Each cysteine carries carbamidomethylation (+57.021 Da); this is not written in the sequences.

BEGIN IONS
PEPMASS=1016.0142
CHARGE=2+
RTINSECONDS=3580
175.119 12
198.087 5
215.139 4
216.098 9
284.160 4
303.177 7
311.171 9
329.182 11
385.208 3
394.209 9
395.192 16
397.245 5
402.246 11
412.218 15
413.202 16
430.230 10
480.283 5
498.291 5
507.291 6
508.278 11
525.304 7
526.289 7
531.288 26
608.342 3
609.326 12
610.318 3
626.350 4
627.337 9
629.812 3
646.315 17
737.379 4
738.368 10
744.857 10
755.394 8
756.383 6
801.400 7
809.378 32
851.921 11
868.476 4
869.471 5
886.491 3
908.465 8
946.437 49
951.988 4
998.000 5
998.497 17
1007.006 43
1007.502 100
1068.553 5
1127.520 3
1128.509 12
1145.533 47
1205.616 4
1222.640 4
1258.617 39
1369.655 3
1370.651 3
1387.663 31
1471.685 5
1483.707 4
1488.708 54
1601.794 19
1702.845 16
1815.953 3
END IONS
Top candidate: QSLTLTELQAHYDEVQR
Confidence in the match: high, 99%
Intensity explained: 85%; Source protein: Paramyosin (100114679, A0A7M7H8N9); Precursor neutral mass: 2030.014 Da; Order not fixed by the main ion series: Q9-A10
Matched peaks:
mz,ion
175.119,y1
198.087,b2-H2O
215.139,LT internal
216.098,b2
303.177,y2
311.171,b3-H2O
329.182,b3
402.246,y3
412.218,b4-H2O
413.202,b4-NH3
430.230,b4
525.304,b5-H2O
526.289,b5-NH3
531.288,y4
626.350,b6-H2O
627.337,b6-NH3
629.812,y10++
646.315,y5
744.857,y12++
755.394,b7-H2O
756.383,b7-NH3
801.400,y13++
809.378,y6
851.921,y14++
868.476,b8-H2O
886.491,b8
908.465,y15++
946.437,y7
951.988,y16++
1007.006,precursor-H2O++
1007.502,precursor-NH3++
1068.553,b10-NH3
1127.520,y9-H2O
1128.509,y9-NH3
1145.533,y9
1205.616,b11-NH3
1222.640,b11
1258.617,y10
1369.655,y11-H2O
1370.651,y11-H2O isotope
1387.663,y11
1471.685,y12-NH3
1483.707,b13-NH3
1488.708,y12
1601.794,y13
1702.845,y14

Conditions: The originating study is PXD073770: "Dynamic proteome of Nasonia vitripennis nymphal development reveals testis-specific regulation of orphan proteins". This one is from Nasonia vitripennis. For digestion, trypsin was used. Acquired on Q Exactive HF.